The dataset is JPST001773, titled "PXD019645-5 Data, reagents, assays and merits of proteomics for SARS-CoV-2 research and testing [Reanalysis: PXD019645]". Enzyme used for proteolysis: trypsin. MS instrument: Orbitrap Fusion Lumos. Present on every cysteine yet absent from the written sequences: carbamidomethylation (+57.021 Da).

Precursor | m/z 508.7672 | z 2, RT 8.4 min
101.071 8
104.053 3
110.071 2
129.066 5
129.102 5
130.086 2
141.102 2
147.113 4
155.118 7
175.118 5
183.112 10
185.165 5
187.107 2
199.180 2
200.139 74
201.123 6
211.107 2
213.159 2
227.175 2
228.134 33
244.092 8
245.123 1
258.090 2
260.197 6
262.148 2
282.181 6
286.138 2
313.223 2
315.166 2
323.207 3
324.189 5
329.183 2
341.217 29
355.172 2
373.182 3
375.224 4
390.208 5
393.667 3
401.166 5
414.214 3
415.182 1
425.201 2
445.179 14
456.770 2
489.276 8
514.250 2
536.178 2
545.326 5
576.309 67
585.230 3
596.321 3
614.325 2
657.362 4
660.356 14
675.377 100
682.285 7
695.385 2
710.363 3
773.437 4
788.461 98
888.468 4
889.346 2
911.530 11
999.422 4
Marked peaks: 147.113: y1, 260.197: y2, 375.224: y3, 545.326: y5, 660.356: y6, 773.437: y7, 888.468: y8, 129.066: b2, 244.092: b3, 129.102: y1-H2O, 130.086: y1-NH3, 101.071: a2
Proposed peptides:
1. GADIDAVDIK, 90%
Mods: none | Elemental formula: C43H73N11O17 | Precursor error: +1.2 ppm | Intensity explained: 10% | Bonds covered: 7 of 9 | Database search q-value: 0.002
Probable co-eluting peptide: NLLVSVQSR (2+), giving 175.118: y1, 228.134: b2, 341.217: b3, 390.208: y3, 489.276: y4, 576.309: y5, 675.377: y6, 788.461: y7